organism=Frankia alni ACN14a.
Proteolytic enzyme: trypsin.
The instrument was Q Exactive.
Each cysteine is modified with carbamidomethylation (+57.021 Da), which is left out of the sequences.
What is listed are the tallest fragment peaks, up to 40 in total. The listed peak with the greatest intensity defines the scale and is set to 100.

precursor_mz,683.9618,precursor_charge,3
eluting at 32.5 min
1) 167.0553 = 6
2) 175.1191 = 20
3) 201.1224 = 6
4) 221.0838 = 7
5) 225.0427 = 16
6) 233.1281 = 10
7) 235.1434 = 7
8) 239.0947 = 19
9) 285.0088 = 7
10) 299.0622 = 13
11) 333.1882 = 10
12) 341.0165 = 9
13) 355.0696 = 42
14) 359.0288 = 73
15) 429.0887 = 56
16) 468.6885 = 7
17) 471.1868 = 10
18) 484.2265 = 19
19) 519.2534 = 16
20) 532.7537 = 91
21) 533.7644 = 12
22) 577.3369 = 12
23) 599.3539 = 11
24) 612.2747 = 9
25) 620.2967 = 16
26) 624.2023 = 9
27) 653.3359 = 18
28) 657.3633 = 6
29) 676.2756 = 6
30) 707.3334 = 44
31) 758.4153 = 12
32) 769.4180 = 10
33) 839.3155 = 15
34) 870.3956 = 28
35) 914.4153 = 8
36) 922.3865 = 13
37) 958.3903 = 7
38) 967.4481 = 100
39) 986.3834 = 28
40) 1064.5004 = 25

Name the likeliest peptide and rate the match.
{"YM[+15.9949]HNYNFPPYSTGETGR": "99%"}

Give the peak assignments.
175.1191 [y1] | 333.1882 [y3] | 484.2265 [y9 2+] | 519.2534 [y5] | 532.7537 [y10 2+] | 620.2967 [y6] | 707.3334 [y7] | 839.3155 [b6] | 870.3956 [y8] | 922.3865 [b7-CH4SO] | 958.3903 [a7] | 967.4481 [y9] | 986.3834 [b7] | 1064.5004 [y10]